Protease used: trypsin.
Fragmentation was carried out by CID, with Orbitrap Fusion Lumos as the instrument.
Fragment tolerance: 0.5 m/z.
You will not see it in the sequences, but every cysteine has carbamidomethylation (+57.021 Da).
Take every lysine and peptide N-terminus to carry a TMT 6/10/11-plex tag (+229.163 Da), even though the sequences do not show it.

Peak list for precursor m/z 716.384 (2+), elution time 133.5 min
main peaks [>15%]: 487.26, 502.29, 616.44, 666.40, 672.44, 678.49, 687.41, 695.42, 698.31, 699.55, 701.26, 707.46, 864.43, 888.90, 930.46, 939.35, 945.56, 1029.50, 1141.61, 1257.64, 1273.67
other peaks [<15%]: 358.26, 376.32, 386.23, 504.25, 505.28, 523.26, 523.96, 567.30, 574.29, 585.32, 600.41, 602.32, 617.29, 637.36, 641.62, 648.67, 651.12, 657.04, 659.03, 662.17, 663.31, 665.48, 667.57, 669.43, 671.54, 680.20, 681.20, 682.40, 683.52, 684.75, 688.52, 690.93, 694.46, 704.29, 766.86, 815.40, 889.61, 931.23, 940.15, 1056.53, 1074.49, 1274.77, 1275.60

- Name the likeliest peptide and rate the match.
  QESLQDVLDR
Confidence in the match: near certain

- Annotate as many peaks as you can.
  b1 at 358.26, y3-NH3 at 386.23, b2 at 487.26, y4 at 502.29, b3 at 574.29, y5-NH3 at 600.41, y5 at 617.29, b4-H2O at 669.43, b4 at 687.41, b4 M+1 at 688.52, precursor-H2O^2 at 707.46, b5 at 815.40, b6 at 930.46, y8 at 945.56, b7 at 1029.50, y9-H2O at 1056.53, y9 at 1074.49, b9 at 1257.64

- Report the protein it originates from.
  E1A-binding protein p400 (Ep400, A0A0G2JU09), residues 1820 to 1829.

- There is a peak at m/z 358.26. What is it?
  Peak m/z 358.26 -> b1: the first residue (Q), charge 1+.

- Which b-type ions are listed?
  b1, b2, b3, b4, b5, b6, b7 and b9.

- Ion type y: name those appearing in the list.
  y4, y5, y8 and y9.